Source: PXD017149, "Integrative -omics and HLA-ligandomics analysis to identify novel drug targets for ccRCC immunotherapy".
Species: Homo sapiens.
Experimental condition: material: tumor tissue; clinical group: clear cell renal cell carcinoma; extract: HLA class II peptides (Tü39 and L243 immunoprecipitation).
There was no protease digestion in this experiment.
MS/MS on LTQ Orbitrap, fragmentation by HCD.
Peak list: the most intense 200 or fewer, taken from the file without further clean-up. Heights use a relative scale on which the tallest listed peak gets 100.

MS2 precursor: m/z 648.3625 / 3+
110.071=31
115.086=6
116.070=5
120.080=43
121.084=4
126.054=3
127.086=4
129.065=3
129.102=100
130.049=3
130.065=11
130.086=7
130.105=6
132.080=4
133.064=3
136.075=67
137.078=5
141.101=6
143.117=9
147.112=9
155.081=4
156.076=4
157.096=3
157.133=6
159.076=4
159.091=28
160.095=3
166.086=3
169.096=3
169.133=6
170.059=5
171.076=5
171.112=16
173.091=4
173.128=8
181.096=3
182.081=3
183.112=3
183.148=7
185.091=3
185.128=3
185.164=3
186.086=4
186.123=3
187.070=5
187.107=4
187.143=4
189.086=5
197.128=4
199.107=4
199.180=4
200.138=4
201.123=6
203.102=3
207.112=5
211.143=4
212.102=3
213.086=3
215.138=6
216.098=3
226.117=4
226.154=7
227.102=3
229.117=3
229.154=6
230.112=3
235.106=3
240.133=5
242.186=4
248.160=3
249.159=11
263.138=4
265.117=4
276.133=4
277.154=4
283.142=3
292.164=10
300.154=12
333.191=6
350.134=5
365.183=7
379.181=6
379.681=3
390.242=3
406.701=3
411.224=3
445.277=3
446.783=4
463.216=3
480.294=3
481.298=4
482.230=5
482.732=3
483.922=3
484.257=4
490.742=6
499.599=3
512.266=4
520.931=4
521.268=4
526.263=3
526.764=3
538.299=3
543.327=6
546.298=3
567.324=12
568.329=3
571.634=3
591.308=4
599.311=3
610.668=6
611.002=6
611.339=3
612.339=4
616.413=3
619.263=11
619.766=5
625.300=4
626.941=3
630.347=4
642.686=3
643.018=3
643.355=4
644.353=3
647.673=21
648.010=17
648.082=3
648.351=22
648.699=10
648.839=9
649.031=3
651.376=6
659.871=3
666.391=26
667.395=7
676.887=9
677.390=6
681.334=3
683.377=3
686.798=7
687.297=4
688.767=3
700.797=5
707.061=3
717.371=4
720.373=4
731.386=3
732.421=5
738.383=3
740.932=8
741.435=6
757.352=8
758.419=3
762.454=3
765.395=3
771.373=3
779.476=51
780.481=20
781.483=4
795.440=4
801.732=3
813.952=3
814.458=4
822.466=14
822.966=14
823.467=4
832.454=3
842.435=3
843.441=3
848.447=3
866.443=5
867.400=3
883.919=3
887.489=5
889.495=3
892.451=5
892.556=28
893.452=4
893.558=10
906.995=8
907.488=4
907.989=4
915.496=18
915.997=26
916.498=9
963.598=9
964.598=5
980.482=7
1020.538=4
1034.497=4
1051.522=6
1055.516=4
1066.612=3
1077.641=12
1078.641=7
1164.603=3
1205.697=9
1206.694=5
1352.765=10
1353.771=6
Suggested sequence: LGEYKFQNALLVRYTK
Est. probability: 0.99
Modified residues: none | Elemental formula: C91H143N23O24 | Share of listed intensity explained: 56% | Bond coverage: 15 of 15 | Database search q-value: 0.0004 | Protein match: Albumin (ALB, P02768) | Location: 422-437
What each peak is:
| m/z | ion |
|---|---|
| 147.112 | y1 |
| 248.160 | y2 |
| 411.224 | y3 |
| 567.324 | y4 |
| 666.391 | y5 |
| 779.476 | y6 |
| 390.242 | y6++ |
| 892.556 | y7 |
| 446.783 | y7++ |
| 963.598 | y8 |
| 1077.641 | y9 |
| 1205.697 | y10 |
| 1352.765 | y11 |
| 676.887 | y11++ |
| 740.932 | y12++ |
| 822.466 | y13++ |
| 915.496 | y15++ |
| 610.668 | y15+++ |
| 171.112 | b2 |
| 300.154 | b3 |
| 463.216 | b4 |
| 591.308 | b5 |
| 738.383 | b6 |
| 866.443 | b7 |
| 980.482 | b8 |
| 490.742 | b8++ |
| 1051.522 | b9 |
| 526.263 | b9++ |
| 1164.603 | b10 |
| 129.102 | y1-H2O |
| 130.086 | y1-NH3 |
| 116.070 | y2-NH3++ |
| 762.454 | y6-NH3 |
| 732.421 | y12-NH3++ |
| 813.952 | y13-NH3++ |
| 720.373 | b6-H2O |
| 482.230 | b8-NH3++ |
| 1034.497 | b9-NH3 |
| 630.347 | b11-H2O++ |
| 758.419 | b13-NH3++ |
| 143.117 | a2 |
| 642.686 | precursor-NH3+++ |
| 157.133 | int. AL-CO |
| 159.076 | int. GE-CO |
| 185.128 | int. AL |
| 186.086 | int. NA |
| 187.070 | int. GE |
| 265.117 | int. YT |
| 276.133 | int. FQ |
| 292.164 | int. YK |
| 350.134 | int. GEY |
| 120.080 | imm(F) |
| 136.075 | imm(Y) |
| 121.084 | imm(F) 13C |
| 137.078 | imm(Y) 13C |
| 482.732 | b8-NH3++ 13C |
| 526.764 | b9++ 13C |
| 568.329 | y4 13C |
| 611.002 | y15+++ 13C |
| 611.339 | y15+++ 13C2 |
| 643.018 | precursor-NH3+++ 13C |
| 643.355 | precursor-NH3+++ 13C2 |
| 667.395 | y5 13C |
| 677.390 | y11++ 13C |
| 741.435 | y12++ 13C |
| 780.481 | y6 13C |
| 781.483 | y6 13C2 |
| 814.458 | y13-NH3++ 13C |
| 822.966 | y13++ 13C |
| 823.467 | y13++ 13C2 |
| 893.558 | y7 13C |
| 915.997 | y15++ 13C |
| 916.498 | y15++ 13C2 |
| 964.598 | y8 13C |
| 1078.641 | y9 13C |
| 1206.694 | y10 13C |
| 1353.771 | y11 13C |